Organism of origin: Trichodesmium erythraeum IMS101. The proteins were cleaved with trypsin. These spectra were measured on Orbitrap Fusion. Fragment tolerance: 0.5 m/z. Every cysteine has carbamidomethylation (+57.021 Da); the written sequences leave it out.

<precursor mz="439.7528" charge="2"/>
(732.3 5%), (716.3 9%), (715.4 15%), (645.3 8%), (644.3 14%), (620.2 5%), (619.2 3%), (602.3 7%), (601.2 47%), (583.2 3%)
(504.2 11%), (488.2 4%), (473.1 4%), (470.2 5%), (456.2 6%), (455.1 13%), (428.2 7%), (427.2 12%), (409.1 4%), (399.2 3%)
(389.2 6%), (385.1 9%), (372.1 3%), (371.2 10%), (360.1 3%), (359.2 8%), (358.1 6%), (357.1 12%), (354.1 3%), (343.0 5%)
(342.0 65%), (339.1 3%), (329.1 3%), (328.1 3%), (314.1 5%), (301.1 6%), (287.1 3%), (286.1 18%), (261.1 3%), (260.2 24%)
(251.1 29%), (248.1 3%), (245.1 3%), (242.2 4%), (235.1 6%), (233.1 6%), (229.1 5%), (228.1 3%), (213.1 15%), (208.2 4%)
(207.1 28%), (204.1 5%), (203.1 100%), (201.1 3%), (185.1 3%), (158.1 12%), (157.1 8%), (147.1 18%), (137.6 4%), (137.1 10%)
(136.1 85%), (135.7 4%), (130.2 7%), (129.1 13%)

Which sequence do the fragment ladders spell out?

From precursor m/z 439.7528 and charge 2+, the neutral mass comes to 877.491 Da.

Series: y; read from: C-terminus; start: water plus a proton (19.018):
y1 147.1: +128.1 = K/Q
y2 260.2: +113.1 = L/I
y3 359.2: +99.0 = V
y4 488.2: +129.0 = E
y(n) 644.3: +156.1 = a mass that would fit R, or G + V
y(n) 715.4: +71.1 = A
What remains between the final y ion and the whole peptide (MH+)? 163.1 = Y

b series | from N-terminus | start H+ (1.007):
b2 235.1: +234.1 = a mass that would fit A + Y, or F + S, or H + P, or M(+15.99) + S
b(n) 619.2: +384.1 = an unassigned stretch
b(n) 732.3: +113.1 = L/I
Last b -> MH+ - H2O (whole peptide): 128.2 = K/Q

From these steps alone: YA[156.1]EVL(K/Q). I and L are not distinguished.

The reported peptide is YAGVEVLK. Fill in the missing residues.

156.1: GV, 156.090 by calculation
Calculated mass 877.491 Da; observed 877.491 Da.

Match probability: 0.99
Assigned peaks: 601.2 b_6-H2O, 207.1 a_2, 260.2 y_2, 147.1 y_1, 715.4 y_7, 644.3 y_6, 129.1 y_1-H2O, 716.3 y_7 iso1, 645.3 y_6 iso1, 359.2 y_3, 602.3 b_6-H2O iso1, 235.1 b_2, 470.2 y_4-H2O, 732.3 b_7, 242.2 y_2-H2O, 488.2 y_4, 619.2 b_6, 360.1 y_3 iso1